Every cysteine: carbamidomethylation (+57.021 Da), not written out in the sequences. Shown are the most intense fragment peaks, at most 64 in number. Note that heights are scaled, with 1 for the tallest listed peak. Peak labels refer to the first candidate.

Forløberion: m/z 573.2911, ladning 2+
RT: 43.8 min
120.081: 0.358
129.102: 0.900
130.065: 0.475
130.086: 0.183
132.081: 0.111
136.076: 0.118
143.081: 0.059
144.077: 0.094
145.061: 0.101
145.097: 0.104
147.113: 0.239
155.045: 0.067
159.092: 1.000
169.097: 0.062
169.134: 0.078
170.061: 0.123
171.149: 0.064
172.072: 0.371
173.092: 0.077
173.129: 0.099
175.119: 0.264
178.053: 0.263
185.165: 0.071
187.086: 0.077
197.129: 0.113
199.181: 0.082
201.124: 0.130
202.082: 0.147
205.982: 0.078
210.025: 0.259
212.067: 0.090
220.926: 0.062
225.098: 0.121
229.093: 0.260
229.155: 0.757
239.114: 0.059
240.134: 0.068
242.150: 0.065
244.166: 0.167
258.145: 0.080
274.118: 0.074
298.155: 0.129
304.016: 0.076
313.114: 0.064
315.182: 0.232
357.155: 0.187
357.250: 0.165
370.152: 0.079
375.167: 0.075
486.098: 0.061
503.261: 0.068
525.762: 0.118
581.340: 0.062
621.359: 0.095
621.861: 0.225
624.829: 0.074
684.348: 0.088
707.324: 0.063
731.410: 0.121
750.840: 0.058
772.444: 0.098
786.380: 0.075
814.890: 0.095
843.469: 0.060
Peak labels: a2 144.077; b2-NH3 155.045; imm. W 159.092; b2 172.072; b3-NH3 212.067; b3 229.093; y2 229.155; WTS-H2O internal 357.155; y3 357.250; WTS internal 375.167; TSWK internal 503.261; y6 731.410
Ranked matches:
1. NGGWTSWKPL (99%)
Chemical formula: C54H76N14O14 | Explained intensity: 31% | Bonds covered: 5 of 9 | Measured neutral mass: 1144.568 Da | Order not shown by the fragments: N1-G2, T5-W7, P9-L10

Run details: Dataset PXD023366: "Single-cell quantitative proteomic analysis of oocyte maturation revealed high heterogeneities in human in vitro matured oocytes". The origin of the sample is Homo sapiens. Protein cleavage by trypsin. The peptide ions were fragmented by HCD; the mass spectrometer was Q Exactive HF.